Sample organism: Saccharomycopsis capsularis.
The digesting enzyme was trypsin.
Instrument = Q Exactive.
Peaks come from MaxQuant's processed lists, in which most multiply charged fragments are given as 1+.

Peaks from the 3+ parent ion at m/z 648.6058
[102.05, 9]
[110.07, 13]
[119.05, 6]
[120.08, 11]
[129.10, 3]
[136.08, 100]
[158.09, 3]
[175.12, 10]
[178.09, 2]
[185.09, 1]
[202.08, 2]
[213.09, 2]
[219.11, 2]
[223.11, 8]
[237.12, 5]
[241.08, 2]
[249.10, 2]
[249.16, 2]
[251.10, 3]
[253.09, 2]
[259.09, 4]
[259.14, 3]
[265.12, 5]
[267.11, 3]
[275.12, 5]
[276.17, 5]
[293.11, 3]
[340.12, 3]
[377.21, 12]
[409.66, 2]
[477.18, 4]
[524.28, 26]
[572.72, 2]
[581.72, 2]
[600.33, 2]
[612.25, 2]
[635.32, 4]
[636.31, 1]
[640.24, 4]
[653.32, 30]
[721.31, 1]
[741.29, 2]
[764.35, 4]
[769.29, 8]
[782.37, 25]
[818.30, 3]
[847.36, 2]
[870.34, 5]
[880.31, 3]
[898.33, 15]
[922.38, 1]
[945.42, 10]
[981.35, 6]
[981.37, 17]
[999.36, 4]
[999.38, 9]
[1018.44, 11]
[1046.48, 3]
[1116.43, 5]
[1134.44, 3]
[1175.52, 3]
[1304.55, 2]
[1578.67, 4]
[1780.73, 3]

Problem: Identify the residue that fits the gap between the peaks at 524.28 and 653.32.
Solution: The step is 129.04; glutamate (E) has residue mass 129.04 and matches it.

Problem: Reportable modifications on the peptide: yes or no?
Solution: Negative.

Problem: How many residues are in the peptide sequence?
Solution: It has 15 residues.

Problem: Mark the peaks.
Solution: 175.12 y1 +R; 276.17 y2 +T; 377.21 y3 +T; 524.28 y4 +F; 653.32 y5 +E; 782.37 y6 +E; 945.42 y7 +Y; 1046.48 y8 +T; 1175.52 y9 +E; 1304.55 y10 +E; 721.31 y11 2+ +H; 1578.67 y12 +H; 847.36 y13 2+ +D; 1780.73 y14 +S; 251.10 b2 +YS; 640.24 b5 +DHH; 769.29 b6 +E; 898.33 b7 +E; 999.38 b8 +T; 581.72 b9 2+ +Y; 158.09 y1-NH3; 259.14 y2-NH3; 635.32 y5-H2O; 764.35 y6-H2O; 880.31 b7-H2O; 981.37 b8-H2O; 572.72 b9-H2O 2+; 223.11 a2; 612.25 a5; 741.29 a6; 870.34 a7; 237.12 TY-CO internal; 241.08 EE-H2O internal; 249.10 HE-H2O internal; 253.09 DH internal; 259.09 EE internal; 265.12 TY internal; 267.11 HE internal; 275.12 HH internal; 293.11 YE internal; 340.12 SDH internal; 477.18 SDHH internal; 102.05 Imm-E; 110.07 Imm-H; 120.08 Imm-F; 136.08 Imm-Y

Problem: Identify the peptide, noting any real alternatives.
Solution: YSDHHEETYEEFTTR - almost certain, 99%

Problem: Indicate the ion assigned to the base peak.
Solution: Ion: Imm-Y. m/z: 136.08. Corresponds to the immonium ion of tyrosine.